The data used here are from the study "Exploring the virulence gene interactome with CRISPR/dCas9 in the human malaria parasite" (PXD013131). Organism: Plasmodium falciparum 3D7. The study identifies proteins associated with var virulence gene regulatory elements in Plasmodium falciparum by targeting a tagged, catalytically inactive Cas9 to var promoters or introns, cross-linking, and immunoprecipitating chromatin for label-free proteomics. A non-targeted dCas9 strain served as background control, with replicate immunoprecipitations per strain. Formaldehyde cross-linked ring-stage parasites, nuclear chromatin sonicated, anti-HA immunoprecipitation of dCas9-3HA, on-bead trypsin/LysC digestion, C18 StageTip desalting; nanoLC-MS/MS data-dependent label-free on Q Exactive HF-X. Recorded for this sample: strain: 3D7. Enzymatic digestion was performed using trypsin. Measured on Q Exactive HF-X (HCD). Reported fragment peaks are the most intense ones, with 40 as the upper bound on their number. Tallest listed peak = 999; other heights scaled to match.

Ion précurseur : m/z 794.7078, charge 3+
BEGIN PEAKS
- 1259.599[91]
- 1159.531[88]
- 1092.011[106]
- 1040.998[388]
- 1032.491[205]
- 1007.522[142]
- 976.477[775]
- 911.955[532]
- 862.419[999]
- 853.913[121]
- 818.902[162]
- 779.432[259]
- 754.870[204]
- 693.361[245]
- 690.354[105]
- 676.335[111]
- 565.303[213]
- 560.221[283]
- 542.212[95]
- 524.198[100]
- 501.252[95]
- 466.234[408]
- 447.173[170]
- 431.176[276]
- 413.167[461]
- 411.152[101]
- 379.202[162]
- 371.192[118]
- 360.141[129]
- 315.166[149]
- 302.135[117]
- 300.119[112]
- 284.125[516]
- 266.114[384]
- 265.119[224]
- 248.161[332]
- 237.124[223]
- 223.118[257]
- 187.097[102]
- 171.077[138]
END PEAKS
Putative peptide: [+42.0106]-ASTEEVSQERSENSIQVSMTK, near certain, 99%
PTMs: acetylation on the N-terminus | Calculated mass: 2381.1016 Da | Precursor error: -0.0 ppm | Explained intensity: 76% | Bonds covered: 14 of 20 | Protein match: Endonuclease ALBA3 (ALBA3, Q8IJX8) | Residues: 2-22 | Taxon: Plasmodium falciparum | Precursor neutral mass: 2381.102 Da | Order not fixed by the main ion series: A1-T3, S11-E12, N13-I15, T20-K21
What each peak is:
* 248.161 = y2
* 284.125 = b3-H2O
* 302.135 = b3
* 315.166 = int. VSQ
* 360.141 = int. TEE
* 379.202 = y3
* 413.167 = b4-H2O
* 431.176 = b4
* 447.173 = int. STEE
* 466.234 = y4
* 542.212 = b5-H2O
* 560.221 = b5
* 565.303 = y5
* 676.335 = y6-NH3
* 690.354 = y12 2+
* 693.361 = y6
* 754.870 = y13 2+
* 818.902 = y14 2+
* 853.913 = y15-NH3 2+
* 862.419 = y15 2+
* 911.955 = y16 2+
* 976.477 = y17 2+
* 1007.522 = y9
* 1032.491 = y18-NH3 2+
* 1040.998 = y18 2+
* 1159.531 = b10